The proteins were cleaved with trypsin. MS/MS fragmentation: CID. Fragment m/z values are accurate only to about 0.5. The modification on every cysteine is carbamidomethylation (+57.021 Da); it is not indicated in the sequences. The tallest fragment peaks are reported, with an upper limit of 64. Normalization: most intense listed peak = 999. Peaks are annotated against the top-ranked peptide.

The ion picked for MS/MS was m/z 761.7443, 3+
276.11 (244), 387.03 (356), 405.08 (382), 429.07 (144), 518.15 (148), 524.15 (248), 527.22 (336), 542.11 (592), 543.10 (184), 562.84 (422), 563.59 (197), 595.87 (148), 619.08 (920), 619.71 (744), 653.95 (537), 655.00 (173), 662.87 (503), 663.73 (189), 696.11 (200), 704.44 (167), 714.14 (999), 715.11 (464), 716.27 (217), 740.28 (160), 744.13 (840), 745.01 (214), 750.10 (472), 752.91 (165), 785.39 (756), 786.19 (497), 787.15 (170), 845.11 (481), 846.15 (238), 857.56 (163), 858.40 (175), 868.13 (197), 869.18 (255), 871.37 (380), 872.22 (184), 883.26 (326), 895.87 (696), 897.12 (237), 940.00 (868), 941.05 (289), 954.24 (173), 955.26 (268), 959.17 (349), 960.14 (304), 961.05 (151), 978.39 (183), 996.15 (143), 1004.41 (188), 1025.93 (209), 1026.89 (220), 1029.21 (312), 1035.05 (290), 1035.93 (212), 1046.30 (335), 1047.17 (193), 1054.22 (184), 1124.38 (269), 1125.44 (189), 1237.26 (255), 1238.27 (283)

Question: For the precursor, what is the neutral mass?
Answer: (m/z − 1.00728) × 3 = 2282.211 Da.

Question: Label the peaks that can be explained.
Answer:
276.11	y2
405.08	y3
518.15	y4
714.14	y6
845.11	y7
959.17	y8
1046.30	y9
871.37	y16²⁺
978.39	y18²⁺
1035.05	y19²⁺
542.11	b5
954.24	b9
527.22	b10²⁺
1124.38	b11
562.84	b11²⁺
619.08	b12²⁺
662.87	b13²⁺
785.39	b15²⁺
883.26	b17²⁺
940.00	b18²⁺
1004.41	b19²⁺
696.11	y6-H2O
653.95	b13-H2O²⁺
543.10	b5 M+1
715.11	y6 M+1
846.15	y7 M+1
1047.17	y9 M+1
1125.44	b11 M+1

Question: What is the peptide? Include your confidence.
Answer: ITLDVPSDLVALSNMPVIEEK
Confidence: almost certain

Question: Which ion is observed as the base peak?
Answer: Peak m/z 714.14 -> y6: the last 6 residues (PVIEEK), charge 1+.

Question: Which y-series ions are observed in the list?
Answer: y2, y3, y4, y6, y7, y8, y9, y16, y18 and y19.